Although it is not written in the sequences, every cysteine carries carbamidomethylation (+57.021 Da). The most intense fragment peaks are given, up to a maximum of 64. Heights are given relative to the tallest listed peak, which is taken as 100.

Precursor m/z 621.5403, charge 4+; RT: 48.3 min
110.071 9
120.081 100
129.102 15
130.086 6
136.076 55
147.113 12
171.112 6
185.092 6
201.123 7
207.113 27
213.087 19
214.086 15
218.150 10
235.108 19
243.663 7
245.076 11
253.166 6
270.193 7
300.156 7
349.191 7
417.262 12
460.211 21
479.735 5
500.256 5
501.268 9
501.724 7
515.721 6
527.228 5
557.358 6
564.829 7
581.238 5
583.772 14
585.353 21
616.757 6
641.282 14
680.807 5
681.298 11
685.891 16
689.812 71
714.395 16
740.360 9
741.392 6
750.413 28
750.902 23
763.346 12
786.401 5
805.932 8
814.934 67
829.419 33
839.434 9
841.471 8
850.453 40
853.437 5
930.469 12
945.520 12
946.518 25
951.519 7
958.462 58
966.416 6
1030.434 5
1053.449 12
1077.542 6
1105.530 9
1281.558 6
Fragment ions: y(1) +K 147.113; y(2) +A 218.150; y(3) +M 349.191; y(8) 966.416; y(9) +S 1053.449; y(9)++ 527.228; y(10)++ +L 583.772; y(11) +D 1281.558; y(11)++ 641.282; y(12)++ +P 689.812; y(12)+++ 460.211; y(13)++ +F 763.346; b(2) +LR 270.193; b(3) +F 417.262; b(5) +PA 585.353; b(6) +E 714.395; b(7) +D 829.419; b(8) +E 958.462; b(8)++ 479.735; b(9) +F 1105.530; y(1)-H2O 129.102; y(1)-NH3 130.086; y(2)-NH3 201.123; y(12)-H2O++ 680.807; y(12)-NH3++ 681.298; b(2)-NH3 253.166; a(5) 557.358; a(8) 930.469; a(9) 1077.542; int PD-CO 185.092; int PD 213.087; int ED 245.076; H immonium 110.071; F immonium 120.081
Hits:
* LRFPAEDEFPDLSS[+27.9949]HNNHMAK (leaning, 75%)
* LRFPAEDEFPDLS[+27.9949]SHNNHMAK (doubtful, 10%)
Positional isomers that this scan does not fully resolve.
Measured neutral mass: 2482.132 Da

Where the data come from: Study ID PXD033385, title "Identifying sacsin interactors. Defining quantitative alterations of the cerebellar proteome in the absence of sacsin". Species in the dataset: Homo sapiens and Mus musculus. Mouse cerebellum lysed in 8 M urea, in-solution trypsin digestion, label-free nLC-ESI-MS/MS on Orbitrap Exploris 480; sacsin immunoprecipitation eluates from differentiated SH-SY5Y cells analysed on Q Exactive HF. Protein digestion was performed with trypsin. Fragmentation = HCD.